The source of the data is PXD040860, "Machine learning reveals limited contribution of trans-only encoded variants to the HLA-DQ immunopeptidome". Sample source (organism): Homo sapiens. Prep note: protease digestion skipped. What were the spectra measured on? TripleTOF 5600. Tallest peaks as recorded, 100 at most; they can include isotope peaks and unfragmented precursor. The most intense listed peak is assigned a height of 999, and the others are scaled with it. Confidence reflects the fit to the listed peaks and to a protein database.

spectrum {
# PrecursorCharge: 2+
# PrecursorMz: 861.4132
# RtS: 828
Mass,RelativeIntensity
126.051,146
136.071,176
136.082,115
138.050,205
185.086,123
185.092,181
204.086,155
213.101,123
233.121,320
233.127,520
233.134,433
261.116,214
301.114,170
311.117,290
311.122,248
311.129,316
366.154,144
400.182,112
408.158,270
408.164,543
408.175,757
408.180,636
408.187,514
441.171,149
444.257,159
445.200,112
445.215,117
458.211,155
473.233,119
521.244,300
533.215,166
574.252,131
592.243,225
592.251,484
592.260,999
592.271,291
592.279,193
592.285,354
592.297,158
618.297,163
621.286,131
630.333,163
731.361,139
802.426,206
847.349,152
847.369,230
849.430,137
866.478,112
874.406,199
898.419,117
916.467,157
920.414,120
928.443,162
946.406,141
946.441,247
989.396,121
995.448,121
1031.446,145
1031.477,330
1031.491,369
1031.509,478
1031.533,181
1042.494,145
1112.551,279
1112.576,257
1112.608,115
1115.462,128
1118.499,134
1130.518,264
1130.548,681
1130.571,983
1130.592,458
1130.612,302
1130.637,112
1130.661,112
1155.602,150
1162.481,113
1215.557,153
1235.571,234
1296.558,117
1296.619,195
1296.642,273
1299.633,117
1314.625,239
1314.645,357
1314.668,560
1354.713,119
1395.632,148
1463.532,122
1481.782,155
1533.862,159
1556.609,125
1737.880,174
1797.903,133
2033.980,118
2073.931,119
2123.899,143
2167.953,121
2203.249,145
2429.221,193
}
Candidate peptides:
#1 IAKMDATANDVPSPYE (confident, 99%)
Chemical formula: C74H116N18O27S
Theoretical neutral mass: 1720.7978 Da
Precursor mass error: +8.2 ppm
Bonds covered: 9 of 15
Protein match: Protein disulfide-isomerase A3 (PDIA3, P30101)
Location: 431-446
Protein's organism: Homo sapiens
Order not fixed by the main ion series: I1-M4, D5-A6, P12-S13, Y15-E16
Identified fragments: int(AND) (301.11); y2 (311.12); int(ANDV) (400.18); y3 (408.18); b4 (444.26); int(PSPY) (445.20); y5-H2O (574.25); y5 (592.26); b6 (630.33); b7 (731.36); b8 (802.43); b9-H2O (898.42); b9 (916.47); y8 (920.41); b10 (1031.48); b11-H2O (1112.55); b11 (1130.55); b13-H2O (1296.62); b13 (1314.65)